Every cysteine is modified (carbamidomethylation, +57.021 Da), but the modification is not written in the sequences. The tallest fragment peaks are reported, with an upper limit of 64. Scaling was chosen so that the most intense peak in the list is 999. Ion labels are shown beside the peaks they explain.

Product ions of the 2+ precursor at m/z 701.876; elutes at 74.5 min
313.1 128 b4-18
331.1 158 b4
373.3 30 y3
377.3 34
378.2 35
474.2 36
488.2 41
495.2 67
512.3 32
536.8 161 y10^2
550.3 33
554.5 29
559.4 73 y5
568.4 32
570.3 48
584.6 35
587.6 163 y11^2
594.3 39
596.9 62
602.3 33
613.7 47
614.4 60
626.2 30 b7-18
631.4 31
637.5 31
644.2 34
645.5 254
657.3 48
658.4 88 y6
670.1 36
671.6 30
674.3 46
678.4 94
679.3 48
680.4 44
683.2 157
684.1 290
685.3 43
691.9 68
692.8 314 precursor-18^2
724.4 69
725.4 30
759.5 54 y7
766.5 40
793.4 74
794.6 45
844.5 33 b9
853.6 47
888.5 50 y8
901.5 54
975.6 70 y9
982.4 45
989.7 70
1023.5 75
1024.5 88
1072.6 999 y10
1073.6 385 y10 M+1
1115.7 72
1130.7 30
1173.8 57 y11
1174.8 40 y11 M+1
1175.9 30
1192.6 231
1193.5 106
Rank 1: TGATPSETVADLIK [confident]
PTMs: none
Formula: C60H103N15O23
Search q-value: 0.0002
From protein: Small ribosomal subunit protein bS16 (rpsP, Q1D6I5)
Species: Myxococcus xanthus

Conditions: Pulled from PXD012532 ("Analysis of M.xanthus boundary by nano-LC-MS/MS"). This sample is of Myxococcus xanthus DK 1622 origin. Recorded for this sample: strain: DK1622; material: colony cells from interaction zone; medium: CTT agar (1.5%); pairing: wild type with wild type (non-boundary); genotype: wild type. Peptides were produced with trypsin as the protease. Which instrument and fragmentation? LTQ Orbitrap Velos and CID. The fragment scans are low resolution (about ±0.5 m/z).